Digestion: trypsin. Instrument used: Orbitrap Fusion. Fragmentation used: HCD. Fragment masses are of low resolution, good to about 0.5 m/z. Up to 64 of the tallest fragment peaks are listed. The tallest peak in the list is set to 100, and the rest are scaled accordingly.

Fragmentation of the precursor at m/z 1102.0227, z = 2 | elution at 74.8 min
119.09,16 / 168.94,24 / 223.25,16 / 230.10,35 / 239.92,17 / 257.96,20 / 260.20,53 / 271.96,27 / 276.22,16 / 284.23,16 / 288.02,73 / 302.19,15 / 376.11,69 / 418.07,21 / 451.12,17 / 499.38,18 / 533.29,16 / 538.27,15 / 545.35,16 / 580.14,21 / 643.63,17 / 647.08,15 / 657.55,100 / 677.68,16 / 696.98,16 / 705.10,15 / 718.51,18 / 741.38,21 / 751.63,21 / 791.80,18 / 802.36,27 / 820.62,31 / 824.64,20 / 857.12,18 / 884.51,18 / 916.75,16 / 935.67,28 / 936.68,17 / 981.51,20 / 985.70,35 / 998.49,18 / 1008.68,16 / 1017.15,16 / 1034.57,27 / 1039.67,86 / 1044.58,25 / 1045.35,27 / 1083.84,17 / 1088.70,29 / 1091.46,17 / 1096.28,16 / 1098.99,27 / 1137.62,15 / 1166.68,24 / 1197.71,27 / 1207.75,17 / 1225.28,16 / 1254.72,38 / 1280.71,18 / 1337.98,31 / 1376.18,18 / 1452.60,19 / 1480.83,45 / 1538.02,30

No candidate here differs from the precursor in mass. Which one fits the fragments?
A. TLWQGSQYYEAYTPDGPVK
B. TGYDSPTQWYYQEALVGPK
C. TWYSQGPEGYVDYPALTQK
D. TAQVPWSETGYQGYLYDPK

Candidate C, TWYSQGPEGYVDYPALTQK. The b and y ion matches total 1 for A, 3 for B, 12 for C and 0 for D.

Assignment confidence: very high
Peak annotations: y3 = 376.11 | y6 = 657.55 | y7 = 820.62 | y8 = 935.67 | y9 = 1034.57 | y10 = 1197.71 | y11 = 1254.72 | y13 = 1480.83 | y14 = 1538.02 | b2 = 288.02 | b3 = 451.12 | b4 = 538.27 | b7-18 = 802.36 | a2 = 260.20 | y8 iso1 = 936.68